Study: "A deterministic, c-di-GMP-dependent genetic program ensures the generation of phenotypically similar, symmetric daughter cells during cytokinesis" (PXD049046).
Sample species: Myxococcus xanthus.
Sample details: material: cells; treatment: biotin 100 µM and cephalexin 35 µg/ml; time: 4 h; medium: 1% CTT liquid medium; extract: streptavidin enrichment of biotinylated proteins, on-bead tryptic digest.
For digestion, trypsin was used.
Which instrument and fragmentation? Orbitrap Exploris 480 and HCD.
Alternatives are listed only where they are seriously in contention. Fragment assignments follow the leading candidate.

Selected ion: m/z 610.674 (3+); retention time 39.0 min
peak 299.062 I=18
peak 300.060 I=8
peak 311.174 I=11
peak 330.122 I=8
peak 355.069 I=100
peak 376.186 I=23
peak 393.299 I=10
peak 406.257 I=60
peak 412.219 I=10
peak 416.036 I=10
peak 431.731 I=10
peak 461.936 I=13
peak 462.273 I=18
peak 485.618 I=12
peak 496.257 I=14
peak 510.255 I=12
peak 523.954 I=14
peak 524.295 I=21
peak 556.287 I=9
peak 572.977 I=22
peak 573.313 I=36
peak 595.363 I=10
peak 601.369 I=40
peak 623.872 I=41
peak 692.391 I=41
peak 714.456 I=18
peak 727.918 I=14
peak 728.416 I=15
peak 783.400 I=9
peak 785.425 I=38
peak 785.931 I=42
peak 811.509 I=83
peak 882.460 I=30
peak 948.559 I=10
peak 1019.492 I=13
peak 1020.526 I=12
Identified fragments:
601.369: y5
714.456: y6 +L
811.509: y7 +P
406.257: y7 2+
948.559: y8 +H
595.363: y11 2+ +LGA
623.872: y12 2+ +G
692.391: y13 2+ +H
727.918: y14 2+ +A
785.425: y15 2+ +D
523.954: y15 3+
572.977: y16 3+ +F
376.186: b3 +LFD
882.460: b9
1019.492: b10 +H
510.255: b10 2+
573.313: y16 3+ isotope
728.416: y14 2+ isotope
785.931: y15 2+ isotope
Ranking:
  LFDAHGLGAHPLAELLR 0.99
Formula: C84H132N24O22; Matched intensity: 66%; Bonds covered: 10 of 16